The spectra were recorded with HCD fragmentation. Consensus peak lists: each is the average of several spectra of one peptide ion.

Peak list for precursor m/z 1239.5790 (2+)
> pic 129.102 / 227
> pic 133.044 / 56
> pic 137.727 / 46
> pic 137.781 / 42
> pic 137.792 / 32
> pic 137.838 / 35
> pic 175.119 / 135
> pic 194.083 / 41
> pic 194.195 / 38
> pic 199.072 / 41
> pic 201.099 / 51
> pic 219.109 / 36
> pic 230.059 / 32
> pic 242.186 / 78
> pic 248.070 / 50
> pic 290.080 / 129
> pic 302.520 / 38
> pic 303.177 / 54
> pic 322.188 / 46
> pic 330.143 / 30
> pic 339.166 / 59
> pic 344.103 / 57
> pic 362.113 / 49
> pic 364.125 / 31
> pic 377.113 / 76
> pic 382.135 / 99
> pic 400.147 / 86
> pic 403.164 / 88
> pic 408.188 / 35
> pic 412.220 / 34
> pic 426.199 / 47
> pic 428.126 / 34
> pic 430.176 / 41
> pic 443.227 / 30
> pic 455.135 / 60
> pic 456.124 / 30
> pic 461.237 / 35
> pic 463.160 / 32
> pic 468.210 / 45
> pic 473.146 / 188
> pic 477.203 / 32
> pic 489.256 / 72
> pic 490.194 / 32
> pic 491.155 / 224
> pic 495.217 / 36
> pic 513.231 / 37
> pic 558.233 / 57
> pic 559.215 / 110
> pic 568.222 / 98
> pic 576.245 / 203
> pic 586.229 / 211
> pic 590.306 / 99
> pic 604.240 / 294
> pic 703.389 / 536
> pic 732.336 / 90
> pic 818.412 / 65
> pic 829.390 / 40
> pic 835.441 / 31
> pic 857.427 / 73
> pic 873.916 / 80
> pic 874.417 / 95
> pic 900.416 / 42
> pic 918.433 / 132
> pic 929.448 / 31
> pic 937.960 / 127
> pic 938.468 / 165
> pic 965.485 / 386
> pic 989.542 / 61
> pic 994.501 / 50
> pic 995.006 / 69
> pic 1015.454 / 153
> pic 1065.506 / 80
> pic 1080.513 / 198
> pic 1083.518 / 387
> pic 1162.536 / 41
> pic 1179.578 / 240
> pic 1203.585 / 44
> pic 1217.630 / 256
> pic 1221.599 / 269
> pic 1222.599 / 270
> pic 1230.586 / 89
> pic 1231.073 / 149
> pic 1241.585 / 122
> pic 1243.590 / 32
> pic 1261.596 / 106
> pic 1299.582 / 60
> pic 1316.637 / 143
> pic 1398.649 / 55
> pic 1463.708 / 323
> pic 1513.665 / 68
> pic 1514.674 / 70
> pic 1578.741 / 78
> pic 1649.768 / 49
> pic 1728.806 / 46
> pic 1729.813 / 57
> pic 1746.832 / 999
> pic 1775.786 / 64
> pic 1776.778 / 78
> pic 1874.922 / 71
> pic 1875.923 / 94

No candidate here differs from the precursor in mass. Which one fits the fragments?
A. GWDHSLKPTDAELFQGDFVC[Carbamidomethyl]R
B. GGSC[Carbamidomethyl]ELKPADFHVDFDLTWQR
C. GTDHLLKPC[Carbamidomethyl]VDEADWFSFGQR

Best fit: B
Count the b and y ions that match: 1 for A, 29 for B and 2 for C.

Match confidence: 0.99
Fragment ions: 1746.832 y_14, 703.389 y_5, 965.485 y_7, 1463.708 y_11, 604.240 b_6, 1179.578 y_9, 491.155 b_5, 586.229 b_6-H2O, 576.245 a_6, 1080.513 y_8, 473.146 b_5-H2O, 938.468 y_15 2+ M+1, 1015.454 b_10, 1231.073 p-NH3 2+, 1316.637 y_10, 175.119 y_1, 290.080 int. C[Carbamidomethyl]E, 937.960 y_15 2+, 590.306 y_4, 874.417 y_14 2+ M+1, 1875.923 y_15 M+1, 732.336 b_7, 1230.586 p-H2O 2+, 403.164 int. C[Carbamidomethyl]EL, 873.916 y_14 2+, 1578.741 y_12, 1776.778 b_16 M+1, 242.186 int. LK, 377.113 int. SC[Carbamidomethyl]E, 489.256 y_3, 1874.922 y_15, 1514.674 b_14 M+1, 995.006 y_16 2+ M+1, 1513.665 b_14, 818.412 y_6, 1775.786 b_16, 1299.582 b_12, 344.103 b_4-H2O, 1729.813 y_14-NH3, 133.044 Imm-C(cam), 1398.649 b_13, 303.177 y_2, 994.501 y_16 2+, 248.070 int. SC[Carbamidomethyl], 362.113 b_4, 1649.768 y_13, 1728.806 y_14-H2O, 900.416 b_9, 829.390 b_8, 412.220 int. KPAD, 490.194 int. SC[Carbamidomethyl]EL, 230.059 int. SC[Carbamidomethyl]-H2O, 463.160 a_5, 477.203 int. VDFD, 929.448 y_15-NH3 2+